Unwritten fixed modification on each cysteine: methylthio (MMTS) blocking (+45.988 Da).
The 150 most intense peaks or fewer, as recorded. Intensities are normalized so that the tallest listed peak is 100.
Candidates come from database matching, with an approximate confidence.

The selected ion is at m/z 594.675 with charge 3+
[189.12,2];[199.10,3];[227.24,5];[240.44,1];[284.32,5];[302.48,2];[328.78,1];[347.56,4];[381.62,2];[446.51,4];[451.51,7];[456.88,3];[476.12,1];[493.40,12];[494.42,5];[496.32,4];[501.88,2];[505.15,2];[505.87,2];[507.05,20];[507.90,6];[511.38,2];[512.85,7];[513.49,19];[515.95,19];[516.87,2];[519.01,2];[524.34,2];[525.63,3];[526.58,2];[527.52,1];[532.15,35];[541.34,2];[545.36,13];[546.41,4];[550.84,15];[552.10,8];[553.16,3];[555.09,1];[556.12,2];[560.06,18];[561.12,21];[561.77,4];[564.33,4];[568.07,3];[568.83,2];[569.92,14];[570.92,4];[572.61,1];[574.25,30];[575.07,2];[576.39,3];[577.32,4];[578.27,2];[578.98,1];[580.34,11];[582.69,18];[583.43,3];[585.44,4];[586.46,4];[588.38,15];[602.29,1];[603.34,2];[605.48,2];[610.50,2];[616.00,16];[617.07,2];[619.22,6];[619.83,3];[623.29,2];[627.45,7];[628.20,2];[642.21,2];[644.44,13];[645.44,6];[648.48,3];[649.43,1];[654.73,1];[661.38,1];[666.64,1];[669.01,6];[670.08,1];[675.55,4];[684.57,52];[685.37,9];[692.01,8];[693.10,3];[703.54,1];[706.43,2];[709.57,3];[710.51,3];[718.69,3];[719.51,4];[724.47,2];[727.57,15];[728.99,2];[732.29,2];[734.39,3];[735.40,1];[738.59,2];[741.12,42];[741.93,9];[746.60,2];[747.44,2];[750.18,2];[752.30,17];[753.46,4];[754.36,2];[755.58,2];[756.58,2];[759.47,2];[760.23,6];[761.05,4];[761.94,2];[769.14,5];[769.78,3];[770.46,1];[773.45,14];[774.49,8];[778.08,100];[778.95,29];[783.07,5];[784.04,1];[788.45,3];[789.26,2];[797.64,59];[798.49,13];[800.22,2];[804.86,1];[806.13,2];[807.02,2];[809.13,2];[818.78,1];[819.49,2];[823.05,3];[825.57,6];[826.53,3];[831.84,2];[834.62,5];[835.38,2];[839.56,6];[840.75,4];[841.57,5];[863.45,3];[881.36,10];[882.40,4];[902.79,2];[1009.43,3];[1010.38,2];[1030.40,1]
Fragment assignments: 515.95 -> y9^2+, 532.15 -> y14^3+, 545.36 -> y5, 546.41 -> y5 isotope, 569.92 -> b10^2+, 580.34 -> y10^2+, 616.00 -> y11^2+, 623.29 -> b6, 644.44 -> y6, 645.44 -> y6 isotope, 684.57 -> y12^2+, 741.12 -> y13^2+, 752.30 -> b7, 753.46 -> b7 isotope, 773.45 -> y7, 774.49 -> y7 isotope, 797.64 -> y14^2+, 881.36 -> b8, 882.40 -> b8 isotope, 1009.43 -> b9, 1010.38 -> b9 isotope
Proposed peptides:
* TSLLHAEEKEVVVTVK [very likely, 90%]
Modifications: none
Chemical formula: C79H136N20O26
Calculated mass: 1780.9935 Da
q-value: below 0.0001
Protein: NADH dehydrogenase [ubiquinone] iron-sulfur protein 4, mitochondrial (BEMITA_LOCUS2985, A0A9P0A5F4)
Location: 51-66
Precursor neutral mass: 1781.003 Da

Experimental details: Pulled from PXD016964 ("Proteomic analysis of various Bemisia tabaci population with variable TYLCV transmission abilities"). Species of origin: Bemisia tabaci. Protein digestion was performed with trypsin. Instrument | LTQ Orbitrap Velos. Fragments were measured at unit resolution, so match them within 0.5 m/z.